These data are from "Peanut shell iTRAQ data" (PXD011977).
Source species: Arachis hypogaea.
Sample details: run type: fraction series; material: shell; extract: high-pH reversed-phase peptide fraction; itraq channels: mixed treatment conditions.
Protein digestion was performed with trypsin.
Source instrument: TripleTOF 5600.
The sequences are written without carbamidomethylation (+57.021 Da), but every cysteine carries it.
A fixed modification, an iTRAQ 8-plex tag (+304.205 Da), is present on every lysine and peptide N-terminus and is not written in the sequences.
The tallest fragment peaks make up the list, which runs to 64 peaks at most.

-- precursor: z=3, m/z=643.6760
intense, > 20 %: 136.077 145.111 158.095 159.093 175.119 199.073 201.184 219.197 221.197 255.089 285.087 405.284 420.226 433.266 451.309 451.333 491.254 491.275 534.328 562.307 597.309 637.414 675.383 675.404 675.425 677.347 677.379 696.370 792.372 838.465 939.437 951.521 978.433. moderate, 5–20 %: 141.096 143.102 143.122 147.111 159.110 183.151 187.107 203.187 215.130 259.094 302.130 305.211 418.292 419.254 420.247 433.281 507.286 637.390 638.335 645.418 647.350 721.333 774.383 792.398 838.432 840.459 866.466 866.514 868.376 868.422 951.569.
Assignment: QELYLWDSVASSAR (90%)
Modifications: only the fixed ones
Chemical formula: C79[13C]7H133N22[15N]O27
Error: +6.0 ppm
Cleavages seen: 10 of 13
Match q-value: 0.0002
Precursor neutral mass: 1928.006 Da
Order not shown by the fragments: S8-V9, S11-A13
Peak labels: 175.119 [y1]; 420.226 [y4]; 491.254 [y5]; 677.347 [y7]; 792.372 [y8]; 433.266 [b1]; 562.307 [b2]; 675.404 [b3]; 838.465 [b4]; 951.521 [b5]; 158.095 [y1-NH3]; 774.383 [y8-H2O]; 405.284 [a1]; 534.328 [a2]; 302.130 [int(DSV)]; 136.077 [imm Y]; 159.093 [imm W]; 305.211 [cleaved tag]